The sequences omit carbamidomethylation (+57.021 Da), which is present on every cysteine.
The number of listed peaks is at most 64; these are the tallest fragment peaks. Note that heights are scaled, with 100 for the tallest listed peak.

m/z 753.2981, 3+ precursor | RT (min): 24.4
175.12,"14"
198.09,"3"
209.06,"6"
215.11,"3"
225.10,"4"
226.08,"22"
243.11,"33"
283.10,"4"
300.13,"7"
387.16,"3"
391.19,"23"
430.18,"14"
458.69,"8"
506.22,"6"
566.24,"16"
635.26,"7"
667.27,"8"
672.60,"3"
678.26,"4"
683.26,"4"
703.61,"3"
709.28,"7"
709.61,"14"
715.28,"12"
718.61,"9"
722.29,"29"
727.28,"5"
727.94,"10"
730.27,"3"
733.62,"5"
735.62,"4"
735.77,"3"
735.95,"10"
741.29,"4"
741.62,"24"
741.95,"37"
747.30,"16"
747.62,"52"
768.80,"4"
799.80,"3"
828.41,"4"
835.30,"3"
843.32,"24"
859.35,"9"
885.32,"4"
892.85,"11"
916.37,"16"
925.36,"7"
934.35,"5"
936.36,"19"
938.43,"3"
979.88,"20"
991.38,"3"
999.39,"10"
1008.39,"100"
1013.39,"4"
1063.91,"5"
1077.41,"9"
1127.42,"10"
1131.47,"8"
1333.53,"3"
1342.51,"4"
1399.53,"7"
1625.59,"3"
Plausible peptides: {"NQGSSVSQDSDSQGHSEDSER with a sodium ion in place of a proton (+21.982 Da) (unlocalised)": "90%"}
Taxon: Homo sapiens | Observed mass: 2256.872 Da
Fragment ions: 1008.39 (y19++), 747.62 (p-NH3+++), 243.11 (b2), 722.29 (y6), 843.32 (y15++), 391.19 (y3), 226.08 (b2-NH3), 979.88 (y18++), 936.36 (y17++), 566.24 (y10++), 916.37 (y8), 747.30 (p-H2O+++), 175.12 (y1), 430.18 (y7++), 715.28 (y20+++), 892.85 (y16++), 1127.42 (b11), 999.39 (y19-H2O++), 859.35 (y7), 458.69 (y8++), 1131.47 (y10), 667.27 (y12++), 635.26 (y5), 1399.53 (b14), 925.36 (b9), 300.13 (b3), 506.22 (y4), 1063.91 (y20-NH3++), 934.35 (b18++), 768.80 (b15++), 225.10 (b2-H2O), 283.10 (b3-NH3), 1342.51 (b13), 735.77 (y13++), 215.11 (a2), 672.60 (y19+++), 387.16 (b4), 1333.53 (y12), 799.80 (y14++)

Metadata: Species sampled: Homo sapiens. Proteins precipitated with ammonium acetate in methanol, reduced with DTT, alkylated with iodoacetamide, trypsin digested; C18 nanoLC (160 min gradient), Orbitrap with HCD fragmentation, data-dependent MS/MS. Protease: trypsin. For these measurements the instrument was Q Exactive HF.